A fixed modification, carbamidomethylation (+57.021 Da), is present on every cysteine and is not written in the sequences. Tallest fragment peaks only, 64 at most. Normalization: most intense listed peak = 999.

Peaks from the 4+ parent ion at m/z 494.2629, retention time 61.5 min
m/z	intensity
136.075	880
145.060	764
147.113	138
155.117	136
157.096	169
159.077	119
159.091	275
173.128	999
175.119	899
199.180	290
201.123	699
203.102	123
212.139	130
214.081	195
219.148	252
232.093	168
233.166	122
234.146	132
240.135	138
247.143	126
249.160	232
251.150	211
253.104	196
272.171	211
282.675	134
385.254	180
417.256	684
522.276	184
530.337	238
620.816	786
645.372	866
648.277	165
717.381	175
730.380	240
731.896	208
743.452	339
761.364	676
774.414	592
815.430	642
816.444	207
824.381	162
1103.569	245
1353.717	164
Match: SGSLLYLHDTLEDIK[GG]R (prob. 99%)
Molecular formula: C86H140N24O29
Calculated mass: 1973.0218 Da
Error: +0.3 ppm
Explained intensity: 62%
Protein's organism: Mus musculus
Stretches of unproven order: S1-G2, L5-Y6, D9-L11
Ions assigned:
136.08: imm. Y
145.06: b2
173.13: int(SL-CO)
175.12: y1
201.12: int(SL)
214.08: b3-H2O
232.09: b3
251.15: int(LH)
417.26: y2
530.34: y3
620.82: y9²⁺
645.37: y4
774.41: y5
815.43: y12²⁺
1103.57: y8
1353.72: y10

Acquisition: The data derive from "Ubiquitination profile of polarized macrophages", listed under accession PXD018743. The sample under study is from Mus musculus. The sample: material: macrophages; treatment: vehicle (PBS); extract: K-ε-GG ubiquitin remnant peptide enrichment. The protein sample was treated with trypsin for digestion. Precursors were fragmented using HCD; instrument: Q Exactive.